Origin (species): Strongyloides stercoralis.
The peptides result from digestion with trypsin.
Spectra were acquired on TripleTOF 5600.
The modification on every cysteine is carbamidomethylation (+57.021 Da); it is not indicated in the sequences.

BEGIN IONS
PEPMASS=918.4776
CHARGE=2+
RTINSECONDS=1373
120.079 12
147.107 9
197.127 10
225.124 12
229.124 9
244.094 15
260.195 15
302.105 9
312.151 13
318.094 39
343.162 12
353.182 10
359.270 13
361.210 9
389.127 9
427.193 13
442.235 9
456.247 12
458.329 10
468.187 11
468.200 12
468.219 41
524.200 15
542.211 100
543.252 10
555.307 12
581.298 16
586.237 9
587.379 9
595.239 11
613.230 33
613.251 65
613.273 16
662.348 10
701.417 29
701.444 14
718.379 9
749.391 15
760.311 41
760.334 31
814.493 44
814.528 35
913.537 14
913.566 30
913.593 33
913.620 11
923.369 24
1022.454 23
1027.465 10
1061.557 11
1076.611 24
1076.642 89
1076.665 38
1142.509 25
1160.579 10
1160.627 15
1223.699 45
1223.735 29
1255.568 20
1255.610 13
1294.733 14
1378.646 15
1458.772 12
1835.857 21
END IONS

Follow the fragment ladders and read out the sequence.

The precursor sits at m/z 918.4776 with charge 2+, so the neutral mass is 1834.941 Da.

y-ion ladder, read starting at the C-terminus, from H2O plus a proton (19.018):
y2 260.195: +241.177 = a gap consistent with K + L/I
y3 359.270: +99.075 = V
y4 458.329: +99.059 = V
y5 587.379: +129.050 = E
y6 701.417: +114.038 = N
y7 814.493: +113.076 = L/I
y8 913.566: +99.073 = V
y9 1076.642: +163.076 = Y
y10 1223.699: +147.057 = F
y11 1294.733: +71.034 = A
Going from the last y ion to the whole peptide (MH+): 541.21 = an unread stretch

b ladder from the N-terminus, baseline proton = 1.007:
b(n) 225.124: +224.117 = an unread stretch
b(n) 312.151: +87.027 = S
b(n) 542.211: +230.060 = possibly D + D
b(n) 613.251: +71.040 = A
b(n) 760.311: +147.060 = F
b(n) 923.369: +163.058 = Y
b(n) 1022.454: +99.085 = V

So far the sequence reads <gap 224.117>S<gap 230.060>AFYVLNEVV<gap 241.177>, with masses in place of the unread parts. Read L as L or I.

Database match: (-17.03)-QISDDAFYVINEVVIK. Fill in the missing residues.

Gap 224.117 -> (-17.03)-QI (224.116)
Gap 230.060 -> DD (230.054)
Gap 241.177 -> IK (241.179)
The peptide's calculated mass is 1834.935 Da.

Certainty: confident, 99%
Fragment assignments:
b(5) 542.211
y(9) 1076.642
b(6) 613.251
y(10) 1223.699
y(7) 814.493
b(7) 760.311
internal-SDD 318.094
y(8) 913.566
y(6) 701.417
b(8) 923.369
b(9) 1022.454
y(2) 260.195
b(5)-H2O 524.200
y(11) 1294.733
y(3) 359.270
b(3) 312.151
internal-VINE 456.247
b(2) 225.124
Imm-F 120.079
internal-NEV 343.162
b(6)-H2O 595.239
a(2) 197.127
y(4) 458.329
y(5) 587.379
internal-SDDA 389.127